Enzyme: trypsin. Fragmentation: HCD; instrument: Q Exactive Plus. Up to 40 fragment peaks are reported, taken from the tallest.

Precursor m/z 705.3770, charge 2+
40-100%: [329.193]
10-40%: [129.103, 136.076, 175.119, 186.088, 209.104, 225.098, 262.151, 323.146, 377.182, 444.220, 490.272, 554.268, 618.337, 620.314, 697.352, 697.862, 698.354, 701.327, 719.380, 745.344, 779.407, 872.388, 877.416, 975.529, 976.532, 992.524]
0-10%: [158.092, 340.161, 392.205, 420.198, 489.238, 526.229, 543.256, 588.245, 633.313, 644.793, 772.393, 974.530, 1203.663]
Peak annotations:
175.119 → y1+ +R
262.151 → y2+ +S
209.104 → b2+ +AH
323.146 → b3+ +N
158.092 → y1-NH3+
Top hit: AHNIPIAVGTSSSR (moderate)
Precursor neutral mass: 1408.739 Da